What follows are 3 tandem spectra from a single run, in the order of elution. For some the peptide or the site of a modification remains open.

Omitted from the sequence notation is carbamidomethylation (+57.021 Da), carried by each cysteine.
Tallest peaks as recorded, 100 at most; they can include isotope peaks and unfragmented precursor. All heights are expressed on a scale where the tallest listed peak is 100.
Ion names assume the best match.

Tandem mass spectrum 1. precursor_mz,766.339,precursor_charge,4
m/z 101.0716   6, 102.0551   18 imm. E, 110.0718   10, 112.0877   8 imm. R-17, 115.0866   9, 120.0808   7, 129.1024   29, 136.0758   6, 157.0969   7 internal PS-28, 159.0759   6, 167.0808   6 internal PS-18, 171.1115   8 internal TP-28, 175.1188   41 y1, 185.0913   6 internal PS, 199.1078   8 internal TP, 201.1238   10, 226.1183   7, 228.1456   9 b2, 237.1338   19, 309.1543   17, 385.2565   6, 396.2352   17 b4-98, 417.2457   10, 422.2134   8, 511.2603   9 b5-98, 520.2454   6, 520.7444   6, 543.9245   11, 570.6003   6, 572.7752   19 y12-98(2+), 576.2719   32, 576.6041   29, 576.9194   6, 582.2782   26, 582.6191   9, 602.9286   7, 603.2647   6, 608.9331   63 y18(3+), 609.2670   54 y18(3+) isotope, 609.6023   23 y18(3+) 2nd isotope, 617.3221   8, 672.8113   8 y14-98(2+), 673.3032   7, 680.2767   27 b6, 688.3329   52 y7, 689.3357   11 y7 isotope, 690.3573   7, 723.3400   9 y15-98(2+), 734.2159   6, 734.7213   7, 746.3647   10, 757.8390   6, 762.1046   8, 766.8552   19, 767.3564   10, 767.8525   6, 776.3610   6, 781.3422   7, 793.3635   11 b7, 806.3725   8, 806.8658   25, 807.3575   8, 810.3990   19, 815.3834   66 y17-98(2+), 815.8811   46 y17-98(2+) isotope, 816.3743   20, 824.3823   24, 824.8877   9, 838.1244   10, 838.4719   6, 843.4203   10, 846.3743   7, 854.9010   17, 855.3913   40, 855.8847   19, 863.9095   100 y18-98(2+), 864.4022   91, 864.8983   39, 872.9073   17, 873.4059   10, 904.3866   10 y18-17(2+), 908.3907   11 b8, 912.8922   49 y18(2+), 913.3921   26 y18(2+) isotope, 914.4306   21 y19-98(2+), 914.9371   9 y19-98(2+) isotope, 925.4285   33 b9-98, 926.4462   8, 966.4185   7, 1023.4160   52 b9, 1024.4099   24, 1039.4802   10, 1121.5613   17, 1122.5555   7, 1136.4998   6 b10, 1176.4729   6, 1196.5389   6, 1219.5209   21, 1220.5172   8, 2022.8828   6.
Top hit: ARS[Phospho]VDALDDLTPPSTAESGSRS[Phospho]PTSNGGR isolated at M+1 (60%); ARS[Phospho]VDALDDLTPPSTAES[Phospho]GSRSPTSNGGR isolated at M+1 (25%); ARS[Phospho]VDALDDLTPPSTAESGS[Phospho]RSPTSNGGR isolated at M+1 (10%)

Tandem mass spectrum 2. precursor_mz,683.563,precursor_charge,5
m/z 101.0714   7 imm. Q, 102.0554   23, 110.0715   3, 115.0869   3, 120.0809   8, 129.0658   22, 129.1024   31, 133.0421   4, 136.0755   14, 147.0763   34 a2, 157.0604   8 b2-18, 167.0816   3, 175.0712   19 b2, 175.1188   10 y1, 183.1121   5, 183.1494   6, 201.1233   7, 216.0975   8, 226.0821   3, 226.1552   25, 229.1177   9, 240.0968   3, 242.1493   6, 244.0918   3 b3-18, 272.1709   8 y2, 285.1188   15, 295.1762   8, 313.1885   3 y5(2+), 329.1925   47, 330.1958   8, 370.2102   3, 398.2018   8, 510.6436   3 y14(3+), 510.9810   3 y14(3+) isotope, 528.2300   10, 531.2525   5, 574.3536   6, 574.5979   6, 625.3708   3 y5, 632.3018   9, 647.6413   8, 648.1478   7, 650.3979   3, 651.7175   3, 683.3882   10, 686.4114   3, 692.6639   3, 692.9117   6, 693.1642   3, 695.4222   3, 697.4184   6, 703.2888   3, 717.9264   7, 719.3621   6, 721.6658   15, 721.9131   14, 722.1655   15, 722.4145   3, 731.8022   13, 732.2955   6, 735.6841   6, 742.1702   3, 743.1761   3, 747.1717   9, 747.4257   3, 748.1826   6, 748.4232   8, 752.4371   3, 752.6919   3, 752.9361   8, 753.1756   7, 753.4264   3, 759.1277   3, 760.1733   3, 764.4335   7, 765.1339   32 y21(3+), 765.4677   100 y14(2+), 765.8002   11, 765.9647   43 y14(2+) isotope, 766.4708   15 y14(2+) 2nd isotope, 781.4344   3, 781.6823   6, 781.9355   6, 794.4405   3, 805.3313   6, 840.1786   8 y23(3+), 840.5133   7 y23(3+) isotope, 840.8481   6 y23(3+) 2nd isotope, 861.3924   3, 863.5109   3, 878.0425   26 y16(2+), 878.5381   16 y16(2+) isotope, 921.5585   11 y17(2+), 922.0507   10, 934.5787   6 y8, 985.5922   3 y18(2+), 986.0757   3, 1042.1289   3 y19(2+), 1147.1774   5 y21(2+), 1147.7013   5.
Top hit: SSSST[Phospho]PTS[Phospho]PKPLLQSPKPSLAARPVIPQKPR isolated at M+1 (35%); SSSS[Phospho]TPTS[Phospho]PKPLLQSPKPSLAARPVIPQKPR isolated at M+1 (10%); SSS[Phospho]STPTS[Phospho]PKPLLQSPKPSLAARPVIPQKPR isolated at M+1 (10%); SSSS[Phospho]T[Phospho]PTSPKPLLQSPKPSLAARPVIPQKPR isolated at M+1 (5%)

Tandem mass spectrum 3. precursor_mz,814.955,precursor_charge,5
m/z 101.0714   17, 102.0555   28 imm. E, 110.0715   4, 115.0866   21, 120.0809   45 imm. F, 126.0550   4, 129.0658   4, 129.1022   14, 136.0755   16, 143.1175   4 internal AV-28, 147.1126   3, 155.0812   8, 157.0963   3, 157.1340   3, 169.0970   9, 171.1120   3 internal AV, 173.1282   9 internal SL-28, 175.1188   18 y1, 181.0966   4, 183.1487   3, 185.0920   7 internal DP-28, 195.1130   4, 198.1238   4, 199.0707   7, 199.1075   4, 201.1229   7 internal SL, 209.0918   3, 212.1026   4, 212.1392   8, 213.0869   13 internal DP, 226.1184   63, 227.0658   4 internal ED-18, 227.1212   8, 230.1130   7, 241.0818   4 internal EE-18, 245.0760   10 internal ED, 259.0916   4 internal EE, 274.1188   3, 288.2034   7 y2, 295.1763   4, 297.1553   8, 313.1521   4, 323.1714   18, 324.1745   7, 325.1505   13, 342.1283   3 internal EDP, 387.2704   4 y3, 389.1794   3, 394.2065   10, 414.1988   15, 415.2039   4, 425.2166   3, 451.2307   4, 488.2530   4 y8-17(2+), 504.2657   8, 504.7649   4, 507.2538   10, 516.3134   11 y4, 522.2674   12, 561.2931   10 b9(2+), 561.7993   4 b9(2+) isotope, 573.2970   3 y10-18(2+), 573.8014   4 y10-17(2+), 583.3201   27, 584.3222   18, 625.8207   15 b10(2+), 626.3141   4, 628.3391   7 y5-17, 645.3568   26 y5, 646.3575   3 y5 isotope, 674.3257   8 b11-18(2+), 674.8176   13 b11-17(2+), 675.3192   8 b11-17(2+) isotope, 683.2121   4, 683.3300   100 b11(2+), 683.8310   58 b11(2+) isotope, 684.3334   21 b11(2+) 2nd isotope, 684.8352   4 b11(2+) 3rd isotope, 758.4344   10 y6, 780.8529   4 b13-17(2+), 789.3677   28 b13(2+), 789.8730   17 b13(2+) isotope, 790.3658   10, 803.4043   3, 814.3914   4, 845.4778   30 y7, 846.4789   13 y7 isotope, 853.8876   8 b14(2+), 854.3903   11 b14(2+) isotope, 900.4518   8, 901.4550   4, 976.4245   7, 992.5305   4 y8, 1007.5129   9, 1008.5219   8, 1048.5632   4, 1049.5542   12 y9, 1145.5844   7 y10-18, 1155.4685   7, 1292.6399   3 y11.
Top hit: RPWRPEEAVEDPDEEDEDNTS[Phospho]EAENGFSLEEVLR isolated at M+2 (55%); RPWRPEEAVEDPDEEDEDNT[Phospho]SEAENGFSLEEVLR isolated at M+2 (30%); RPWRPEEAVEDPDEEDEDN[Deamidated]T[Phospho]SEAENGFSLEEVLR isolated at M+1 (5%)

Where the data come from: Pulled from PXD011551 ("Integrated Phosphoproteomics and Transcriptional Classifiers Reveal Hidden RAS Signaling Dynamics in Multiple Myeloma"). Organism of origin: Homo sapiens. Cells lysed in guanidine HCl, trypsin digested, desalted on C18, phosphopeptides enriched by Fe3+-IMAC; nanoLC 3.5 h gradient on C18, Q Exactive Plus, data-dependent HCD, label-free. Digested with trypsin. Instrument and fragmentation method: Q Exactive Plus, HCD.